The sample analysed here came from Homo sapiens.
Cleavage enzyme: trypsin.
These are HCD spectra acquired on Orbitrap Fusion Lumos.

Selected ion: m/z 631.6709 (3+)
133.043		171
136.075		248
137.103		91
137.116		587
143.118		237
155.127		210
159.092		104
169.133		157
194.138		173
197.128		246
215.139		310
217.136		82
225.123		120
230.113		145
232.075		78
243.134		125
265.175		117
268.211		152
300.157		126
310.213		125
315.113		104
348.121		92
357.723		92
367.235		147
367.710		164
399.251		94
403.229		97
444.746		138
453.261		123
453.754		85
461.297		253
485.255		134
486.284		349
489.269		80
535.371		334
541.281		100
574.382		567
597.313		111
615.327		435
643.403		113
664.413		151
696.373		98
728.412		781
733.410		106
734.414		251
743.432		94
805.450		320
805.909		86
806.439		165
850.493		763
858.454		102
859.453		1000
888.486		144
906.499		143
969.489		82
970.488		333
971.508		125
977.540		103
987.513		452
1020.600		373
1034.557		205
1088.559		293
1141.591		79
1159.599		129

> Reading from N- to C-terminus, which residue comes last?
Residue: lysine (K).

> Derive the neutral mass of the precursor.
The neutral mass is 1891.991 Da, from (m/z − 1.00728) × 3.

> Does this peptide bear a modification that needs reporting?
Yes, the following: a heavy SILAC label on K3, carbamidomethylation on C7 and a heavy SILAC label on K17.

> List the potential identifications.
AGK[Label:13C(6)15N(2)]PVIC[Carbamidomethyl]ATQMLESMIK[Label:13C(6)15N(2)]
Est. probability: 0.99
Competing matches: none found

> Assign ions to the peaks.
133.043: imm C(cam)
137.116: y1-H2O
155.127: y1
169.133: internal PV-CO
194.138: internal GK[Label:13C(6)15N(2)]
197.128: internal PV
215.139: internal LE-CO
225.123: internal LE-H2O
230.113: internal TQ
232.075: internal C[Carbamidomethyl]A
243.134: internal LE
265.175: b3
268.211: y2
310.213: internal PVI
348.121: internal ESM
367.710: b7++
399.251: y3
403.229: b8++
444.746: b9-H2O++
453.754: b9++
461.297: b5
485.255: y8-H2O++
486.284: y4
541.281: internal PVIC[Carbamidomethyl]A
574.382: b6
597.313: y5-H2O
615.327: y5
728.412: y6
734.414: b7
805.450: b8
805.909: y14-H2O++
859.453: y7
888.486: b9-H2O
906.499: b9
970.488: y8-NH3
987.513: y8
1034.557: b10
1088.559: y9
1141.591: y10-H2O
1159.599: y10